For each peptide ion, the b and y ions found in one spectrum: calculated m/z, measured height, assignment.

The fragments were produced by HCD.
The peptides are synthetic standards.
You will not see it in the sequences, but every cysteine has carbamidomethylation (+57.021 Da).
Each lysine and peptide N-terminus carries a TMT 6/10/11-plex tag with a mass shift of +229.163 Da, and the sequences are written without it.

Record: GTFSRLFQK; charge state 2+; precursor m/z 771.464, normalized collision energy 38
BEGIN PEAKS
  287.192, Intensität 30 = b1
  376.276, Intensität 100 = y1
  388.239, Intensität 37 = b2
  504.334, Intensität 34 = y2
  535.308, Intensität 23 = b3
  583.830, Intensität 20 = b8^2
  622.340, Intensität 15 = b4
  651.403, Intensität 38 = y3
  764.487, Intensität 47 = y4
  778.441, Intensität 23 = b5
  1038.593, Intensität 10 = b7
  1166.652, Intensität 23 = b8
END PEAKS

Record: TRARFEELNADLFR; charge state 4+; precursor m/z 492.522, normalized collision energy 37
BEGIN PEAKS
  175.119, Intensität 40 = y1
  218.139, Intensität 3 = y3^2
  238.824, Intensität 2 = b4^3
  244.163, Intensität 3 = b2^2
  287.847, Intensität 1 = b5^3
  311.171, Intensität 1 = y5^2
  322.187, Intensität 37 = y2
  330.861, Intensität 27 = b6^3
  357.732, Intensität 3 = b4^2
  373.875, Intensität 100 = b7^3
  411.570, Intensität 21 = b8^3
  431.266, Intensität 3 = b5^2
  435.271, Intensität 79 = y3
  449.584, Intensität 65 = b9^3
  473.263, Intensität 14 = b10^3
  495.788, Intensität 13 = b6^2
  511.605, Intensität 49 = b11^3
  550.298, Intensität 55 = y4
  560.309, Intensität 55 = b7^2
  616.851, Intensität 17 = b8^2
  621.336, Intensität 38 = y5
  673.873, Intensität 36 = b9^2
  709.391, Intensität 3 = b10^2
  735.378, Intensität 19 = y6
  740.881, Intensität 2 = y12^2
  766.905, Intensität 20 = b11^2
  848.462, Intensität 3 = y7
  977.505, Intensität 1 = y8
END PEAKS

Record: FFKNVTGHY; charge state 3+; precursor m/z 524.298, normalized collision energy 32
BEGIN PEAKS
  182.081, Intensität 6 = y1
  319.140, Intensität 9 = y2
  376.162, Intensität 3 = y3
  377.239, Intensität 1 = b1
  441.286, Intensität 3 = b3^2
  477.209, Intensität 2 = y4
  498.308, Intensität 11 = b4^2
  524.293, Intensität 100 = y7^2
  547.842, Intensität 11 = b5^2
  598.366, Intensität 22 = b6^2
  626.876, Intensität 87 = b7^2
  695.406, Intensität 8 = b8^2
END PEAKS

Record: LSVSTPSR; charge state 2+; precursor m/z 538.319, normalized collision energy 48
BEGIN PEAKS
  175.119, Intensität 100 = y1
  262.151, Intensität 6 = y2
  343.254, Intensität 60 = b1
  359.204, Intensität 42 = y3
  430.286, Intensität 95 = b2
  460.251, Intensität 11 = y4
  529.355, Intensität 47 = b3
  547.283, Intensität 13 = y5
  616.387, Intensität 55 = b4
  646.352, Intensität 7 = y6
  717.434, Intensität 16 = b5
  733.384, Intensität 25 = y7
END PEAKS

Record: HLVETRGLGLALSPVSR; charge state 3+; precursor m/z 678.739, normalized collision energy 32
BEGIN PEAKS
  175.119, Intensität 100 = y1
  262.151, Intensität 6 = y2
  354.716, Intensität 10 = b4^2
  367.229, Intensität 35 = b1
  458.272, Intensität 22 = y4
  480.313, Intensität 34 = b2
  483.290, Intensität 8 = b6^2
  545.304, Intensität 24 = y5
  579.382, Intensität 27 = b3
  596.854, Intensität 12 = b9^2
  613.372, Intensität 6 = y12^2
  653.396, Intensität 24 = b10^2
  658.388, Intensität 27 = y6
  663.896, Intensität 64 = y13^2
  688.914, Intensität 41 = b11^2
  708.424, Intensität 34 = b4
  728.418, Intensität 8 = y14^2
  729.425, Intensität 35 = y7
  745.456, Intensität 18 = b12^2
  777.952, Intensität 14 = y15^2
  788.972, Intensität 34 = b13^2
  809.472, Intensität 7 = b5
  834.494, Intensität 45 = y16^2
  842.509, Intensität 10 = y8
  887.033, Intensität 7 = b15^2
  899.531, Intensität 40 = y9
  1012.615, Intensität 11 = y10
  1069.636, Intensität 36 = y11
END PEAKS